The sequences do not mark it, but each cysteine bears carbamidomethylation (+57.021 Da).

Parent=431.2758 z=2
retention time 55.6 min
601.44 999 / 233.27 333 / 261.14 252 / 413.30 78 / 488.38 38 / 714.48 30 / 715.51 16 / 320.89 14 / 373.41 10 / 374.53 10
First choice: FILDLLK, 75%; IFLDILK, 5%; FLLLVEK, 5%
The fragments do not clearly separate these candidates.
Observed mass: 860.537 Da
Peak annotations under the best match:
  373.41 y_3
  488.38 y_4
  601.44 y_5
  714.48 y_6
  261.14 b_2
  233.27 a_2

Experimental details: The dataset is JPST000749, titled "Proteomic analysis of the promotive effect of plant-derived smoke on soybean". Protein extraction and digestion followed by LC-MS/MS on an LTQ Orbitrap. Sample conditions: organism: Glycine max (soybean). The digesting enzyme was trypsin. Source instrument: LTQ Orbitrap. Expect fragment mass errors of up to 0.5 m/z.